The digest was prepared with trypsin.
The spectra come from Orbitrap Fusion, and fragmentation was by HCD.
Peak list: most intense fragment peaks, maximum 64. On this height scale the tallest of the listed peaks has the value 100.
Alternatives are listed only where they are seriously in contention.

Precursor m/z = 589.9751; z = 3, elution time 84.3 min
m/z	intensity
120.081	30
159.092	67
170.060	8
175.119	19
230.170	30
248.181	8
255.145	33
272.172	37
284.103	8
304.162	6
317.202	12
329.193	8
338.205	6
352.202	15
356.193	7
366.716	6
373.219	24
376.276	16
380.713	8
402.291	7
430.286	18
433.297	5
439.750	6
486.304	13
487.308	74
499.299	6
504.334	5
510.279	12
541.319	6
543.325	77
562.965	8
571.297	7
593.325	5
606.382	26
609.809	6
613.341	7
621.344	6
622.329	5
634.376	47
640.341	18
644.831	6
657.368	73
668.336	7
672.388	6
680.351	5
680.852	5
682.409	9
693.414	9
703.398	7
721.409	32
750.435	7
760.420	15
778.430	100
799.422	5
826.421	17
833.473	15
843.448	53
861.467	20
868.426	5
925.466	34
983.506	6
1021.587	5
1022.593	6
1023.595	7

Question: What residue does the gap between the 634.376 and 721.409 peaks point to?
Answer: The gap comes to 87.033. The residue that fits is serine (S), residue mass 87.032.

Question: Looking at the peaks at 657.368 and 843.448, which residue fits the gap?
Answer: That is a gap of 186.080, so it matches tryptophan (W) (residue mass 186.079).

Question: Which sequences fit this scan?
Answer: [+229.1629]-SLGFSGM[+15.9949]WNGLTPR (confidence 99%)

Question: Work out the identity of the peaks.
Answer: y1 175.12, y2 272.17, y3 373.22, y4 486.30, y5 543.33, y6 657.37, y7 843.45, b1 317.20, b2 430.29, b3 487.31, b4 634.38, b5 721.41, b6 778.43, b7 925.47, y2-NH3 255.15, y3-NH3 356.19, y6-NH3 640.34, y7-NH3 826.42, y9-CH4SO 983.51, b5-H2O 703.40, b6-H2O 760.42, b7-CH4SO 861.47, a2 402.29, a4 606.38, a5 693.41, a6 750.44, Imm-F 120.08, Imm-W 159.09, intact tag 230.17

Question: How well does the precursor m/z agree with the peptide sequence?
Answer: The calculated value is m/z 589.9732, and the resulting error is +3.3 ppm.

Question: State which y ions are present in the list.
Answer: y1, y2, y3, y4, y5, y6 and y7.

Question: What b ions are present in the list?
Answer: b1, b2, b3, b4, b5, b6 and b7.